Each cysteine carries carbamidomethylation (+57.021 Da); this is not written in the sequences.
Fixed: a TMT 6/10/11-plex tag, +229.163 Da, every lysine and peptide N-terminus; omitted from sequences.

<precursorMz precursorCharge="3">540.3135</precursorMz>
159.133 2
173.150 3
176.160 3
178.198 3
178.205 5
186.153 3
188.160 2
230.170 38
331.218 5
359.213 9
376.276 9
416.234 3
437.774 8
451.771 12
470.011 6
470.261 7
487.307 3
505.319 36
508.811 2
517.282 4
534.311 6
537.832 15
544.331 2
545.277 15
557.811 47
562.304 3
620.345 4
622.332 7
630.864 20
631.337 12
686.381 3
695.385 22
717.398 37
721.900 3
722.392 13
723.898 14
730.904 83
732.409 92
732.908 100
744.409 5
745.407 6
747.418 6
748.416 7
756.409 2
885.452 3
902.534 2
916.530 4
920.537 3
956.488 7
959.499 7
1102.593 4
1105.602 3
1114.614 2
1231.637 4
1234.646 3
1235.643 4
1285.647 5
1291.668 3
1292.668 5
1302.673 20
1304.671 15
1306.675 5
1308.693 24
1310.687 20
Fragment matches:
376.276	y_1
505.319	y_2
620.345	y_3
717.398	y_4
537.832	y_5^2+
630.864	y_7^2+
359.213	b_1
416.234	b_2
545.277	b_3
902.534	b_4
451.771	b_4^2+
1114.614	b_6
557.811	b_6^2+
622.332	b_7^2+
487.307	y_2-H2O
331.218	a_1
517.282	a_3
534.311	parent-H2O^3+
544.331	internal-GEK
230.170	tag ion
Sequences that fit:
1. EGEKPDEK 99%
Molecular formula: C62[13C]12H122N13[15N]3O23
Precursor mass error: +0.3 ppm
Matched intensity: 33%
Cleavages seen: 7 of 7
From protein: Hypoxia up-regulated protein 1 (Hyou1, Q9JKR6)
Observed mass: 1617.919 Da
Stretches of unproven order: none

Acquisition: Biological source: Mus musculus. Sample conditions: run type: fraction series; material: liver; genotype: Hlcs floxed; time: 24 h fasted; tmt mix: eGFP-injected control and iCre-injected Hlcs liver knockout; fraction: 19. The digestion used trypsin. Mass spectrometer Orbitrap Fusion Lumos, fragmentation HCD.